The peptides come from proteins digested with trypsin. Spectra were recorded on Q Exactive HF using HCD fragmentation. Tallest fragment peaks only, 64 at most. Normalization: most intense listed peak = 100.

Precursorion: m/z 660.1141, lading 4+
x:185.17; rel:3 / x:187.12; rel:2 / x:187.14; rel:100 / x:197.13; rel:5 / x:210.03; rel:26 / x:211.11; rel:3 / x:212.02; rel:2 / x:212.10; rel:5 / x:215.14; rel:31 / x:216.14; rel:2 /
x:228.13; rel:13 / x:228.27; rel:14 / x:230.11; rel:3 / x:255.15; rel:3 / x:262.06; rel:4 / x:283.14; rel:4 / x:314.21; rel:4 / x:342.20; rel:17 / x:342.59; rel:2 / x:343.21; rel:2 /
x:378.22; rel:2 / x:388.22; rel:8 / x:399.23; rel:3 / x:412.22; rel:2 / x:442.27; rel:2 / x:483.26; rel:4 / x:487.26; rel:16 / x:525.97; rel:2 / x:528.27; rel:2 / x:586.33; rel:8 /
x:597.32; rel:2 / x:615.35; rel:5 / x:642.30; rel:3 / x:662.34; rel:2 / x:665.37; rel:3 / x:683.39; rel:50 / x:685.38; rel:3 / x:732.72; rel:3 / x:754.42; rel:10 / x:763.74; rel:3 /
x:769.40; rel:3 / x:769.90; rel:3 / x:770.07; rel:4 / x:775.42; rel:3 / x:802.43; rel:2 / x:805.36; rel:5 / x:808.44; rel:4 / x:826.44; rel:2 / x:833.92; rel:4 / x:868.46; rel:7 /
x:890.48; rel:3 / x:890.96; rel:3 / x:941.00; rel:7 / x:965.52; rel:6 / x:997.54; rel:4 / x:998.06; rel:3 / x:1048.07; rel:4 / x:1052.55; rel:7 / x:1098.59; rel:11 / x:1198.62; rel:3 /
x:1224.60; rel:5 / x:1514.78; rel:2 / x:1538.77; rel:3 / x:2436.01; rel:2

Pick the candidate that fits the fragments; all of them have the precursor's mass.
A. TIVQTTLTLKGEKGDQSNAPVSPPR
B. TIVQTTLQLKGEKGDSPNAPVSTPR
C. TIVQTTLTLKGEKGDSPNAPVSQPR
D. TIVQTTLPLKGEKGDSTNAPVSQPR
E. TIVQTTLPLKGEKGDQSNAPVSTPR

The answer is C, TIVQTTLTLKGEKGDSPNAPVSQPR. Compare the matched b and y ions: 16 for A, 11 for B, 24 for C, 17 for D and 11 for E.

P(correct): 0.99
Interpreted peaks: 487.26: y4+, 586.33: y5+, 683.39: y6+, 342.20: y6++, 754.42: y7+, 868.46: y8+, 965.52: y9+, 483.26: y9++, 1052.55: y10+, 1224.60: y12+, 1538.77: y15+, 833.92: y16++, 890.48: y17++, 941.00: y18++, 997.54: y19++, 665.37: y19+++, 1048.07: y20++, 1098.59: y21++, 732.72: y21+++, 775.42: y22+++, 808.44: y23+++, 215.14: b2+, 314.21: b3+, 442.27: b4+, 255.15: y2-NH3+, 197.13: b2-H2O+, 187.14: a2+, 212.10: internal PN, 228.13: internal VQ, 230.11: internal QT, 283.14: internal PNA, 412.22: internal PVSQ